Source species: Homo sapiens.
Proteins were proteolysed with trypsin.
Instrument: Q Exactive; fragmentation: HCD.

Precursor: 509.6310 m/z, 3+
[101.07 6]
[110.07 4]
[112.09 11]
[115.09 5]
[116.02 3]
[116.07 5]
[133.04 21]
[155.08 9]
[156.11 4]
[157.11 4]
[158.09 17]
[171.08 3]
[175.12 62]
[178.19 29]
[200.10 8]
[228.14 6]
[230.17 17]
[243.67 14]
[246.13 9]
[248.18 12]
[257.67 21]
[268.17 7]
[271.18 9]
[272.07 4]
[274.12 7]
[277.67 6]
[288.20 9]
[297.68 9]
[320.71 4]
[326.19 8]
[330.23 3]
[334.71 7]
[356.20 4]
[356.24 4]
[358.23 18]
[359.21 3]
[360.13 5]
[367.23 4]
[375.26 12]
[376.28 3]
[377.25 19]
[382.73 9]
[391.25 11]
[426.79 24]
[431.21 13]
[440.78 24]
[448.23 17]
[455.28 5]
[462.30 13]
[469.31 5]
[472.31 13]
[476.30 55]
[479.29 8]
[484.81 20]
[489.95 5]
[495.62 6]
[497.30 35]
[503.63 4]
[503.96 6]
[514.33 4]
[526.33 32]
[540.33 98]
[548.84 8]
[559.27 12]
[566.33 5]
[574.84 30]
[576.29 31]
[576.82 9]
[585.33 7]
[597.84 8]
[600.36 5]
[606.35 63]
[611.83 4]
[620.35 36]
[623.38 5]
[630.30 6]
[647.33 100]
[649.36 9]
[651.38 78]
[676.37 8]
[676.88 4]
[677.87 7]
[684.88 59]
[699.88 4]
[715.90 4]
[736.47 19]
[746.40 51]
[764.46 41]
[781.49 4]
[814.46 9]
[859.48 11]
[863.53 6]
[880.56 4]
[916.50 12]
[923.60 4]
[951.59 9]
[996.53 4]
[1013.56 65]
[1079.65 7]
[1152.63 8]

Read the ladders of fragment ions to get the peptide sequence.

The uncharged mass of the precursor at m/z 509.6310 (3+) is 1525.871 Da.

The y ladder begins at 19.018 (water plus a proton) and is read from the C-terminus:
y1 175.12: +156.10 = R
y2 288.20: +113.08 = L/I
y3 448.23: +160.03 = C(+57.02)
y4 576.29: +128.06 = Q
y5 647.33: +71.04 = A
y6 746.40: +99.07 = V
y7 859.48: +113.08 = L/I
y8 916.50: +57.02 = G
y9 1013.56: +97.06 = P
From the last y ion to the intact peptide (MH+): 513.32 = a gap (could be Q + R, after taking off the terminal +229.16, in either order)

b ions in order from the N-terminus, measured from a proton (1.007):
b1 358.23: +357.22 = Q with the terminal +229.16
b2 514.33: +156.10 = R
b? 781.49: +267.16 = an unread stretch
b? 880.56: +99.07 = V
b? 951.59: +71.03 = A
b? 1079.65: +128.06 = Q
Last b -> MH+ - H2O (whole peptide): 429.22 = an unread stretch

Assigned peptide (tmt)-QRPGLVAQC(cam)LR, theoretical mass 1525.871 Da. Note that the steps do not separate L from I.

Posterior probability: 99%
Peak labels:
* 175.12 = y1
* 288.20 = y2
* 448.23 = y3
* 576.29 = y4
* 647.33 = y5
* 746.40 = y6
* 859.48 = y7
* 916.50 = y8
* 1013.56 = y9
* 585.33 = y10++
* 358.23 = b1
* 514.33 = b2
* 257.67 = b2++
* 334.71 = b4++
* 781.49 = b5
* 391.25 = b5++
* 880.56 = b6
* 440.78 = b6++
* 951.59 = b7
* 476.30 = b7++
* 1079.65 = b8
* 540.33 = b8++
* 620.35 = b9++
* 676.88 = b10++
* 157.11 = y1-H2O
* 158.09 = y1-NH3
* 271.18 = y2-NH3
* 431.21 = y3-NH3
* 559.27 = y4-NH3
* 630.30 = y5-NH3
* 996.53 = y9-NH3
* 1152.63 = y10-NH3
* 576.82 = y10-NH3++
* 497.30 = b2-NH3
* 297.68 = b3-NH3++
* 651.38 = b4-NH3
* 326.19 = b4-NH3++
* 764.46 = b5-NH3
* 382.73 = b5-NH3++
* 863.53 = b6-NH3
* 611.83 = b9-NH3++
* 330.23 = a1
* 923.60 = a7
* 503.63 = parent-H2O+++
* 503.96 = parent-NH3+++
* 155.08 = PG internal
* 200.10 = AQ internal
* 246.13 = C(cam)L-CO internal
* 268.17 = PGL internal
* 274.12 = C(cam)L internal
* 360.13 = AQC(cam) internal
* 367.23 = PGLV internal
* 566.33 = PGLVAQ internal
* 101.07 = imm Q
* 112.09 = imm R-NH3
* 133.04 = imm C(cam)
* 230.17 = cleaved tag